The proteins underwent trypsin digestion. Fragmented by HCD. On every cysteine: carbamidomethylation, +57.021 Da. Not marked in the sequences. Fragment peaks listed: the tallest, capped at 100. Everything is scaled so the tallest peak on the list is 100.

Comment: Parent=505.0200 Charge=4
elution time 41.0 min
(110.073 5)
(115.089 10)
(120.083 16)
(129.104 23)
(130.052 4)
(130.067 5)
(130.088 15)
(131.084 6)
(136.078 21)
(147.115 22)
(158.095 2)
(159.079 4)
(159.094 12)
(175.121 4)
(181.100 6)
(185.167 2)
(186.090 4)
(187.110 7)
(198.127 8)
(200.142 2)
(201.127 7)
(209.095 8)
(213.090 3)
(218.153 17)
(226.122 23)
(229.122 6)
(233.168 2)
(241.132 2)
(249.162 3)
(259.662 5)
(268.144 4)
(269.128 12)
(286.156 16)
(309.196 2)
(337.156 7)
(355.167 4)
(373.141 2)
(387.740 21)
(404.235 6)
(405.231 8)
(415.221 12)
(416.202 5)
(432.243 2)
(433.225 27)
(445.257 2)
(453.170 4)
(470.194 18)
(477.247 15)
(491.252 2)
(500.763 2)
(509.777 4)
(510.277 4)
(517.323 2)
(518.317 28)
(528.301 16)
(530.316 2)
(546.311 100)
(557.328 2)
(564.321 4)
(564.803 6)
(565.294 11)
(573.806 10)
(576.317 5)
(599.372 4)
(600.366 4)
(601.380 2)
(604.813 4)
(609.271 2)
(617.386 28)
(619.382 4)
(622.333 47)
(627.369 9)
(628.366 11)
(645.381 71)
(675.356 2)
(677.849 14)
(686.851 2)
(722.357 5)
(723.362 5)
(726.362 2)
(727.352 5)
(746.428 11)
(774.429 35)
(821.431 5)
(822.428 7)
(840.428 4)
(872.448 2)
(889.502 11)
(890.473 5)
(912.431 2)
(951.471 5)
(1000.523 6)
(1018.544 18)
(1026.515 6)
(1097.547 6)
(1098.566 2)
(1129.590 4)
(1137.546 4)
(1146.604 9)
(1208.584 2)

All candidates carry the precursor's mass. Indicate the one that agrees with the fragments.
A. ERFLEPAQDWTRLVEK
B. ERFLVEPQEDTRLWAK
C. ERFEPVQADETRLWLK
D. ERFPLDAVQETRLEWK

ERFLVEPQEDTRLWAK, option B.

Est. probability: 99%
Fragment assignments: 120.083: imm F, 129.104: y1-18, 130.088: y1-17, 147.115: y1, 159.094: imm W, 198.127: internal PQ-28, 200.142: y2-18, 201.127: y2-17, 218.153: y2, 226.122: internal PQ, 229.122: internal VE, 268.144: b2-18, 269.128: b2-17, 286.156: b2, 337.156: internal EPQ-18, 355.167: internal EPQ, 373.141: internal QED, 387.740: y6^2+, 404.235: y3, 405.231: a3, 415.221: y10^3+, 416.202: b3-17, 433.225: b3, 445.257: y7^2+, 470.194: internal PQED, 500.763: p-17^4+, 509.777: y8^2+, 510.277: y8^2+ iso1, 517.323: y4, 518.317: a4, 528.301: b4-18, 546.311: b4, 557.328: internal TRLW, 564.803: y9-18^2+, 565.294: y9-17^2+, 573.806: y9^2+, 617.386: a5, 622.333: y10^2+, 627.369: b5-18, 645.381: b5, 677.849: y11-18^2+, 686.851: y11^2+, 727.352: internal PQEDTR, 746.428: a6, 774.429: b6, 889.502: y7, 1018.544: y8, 1146.604: y9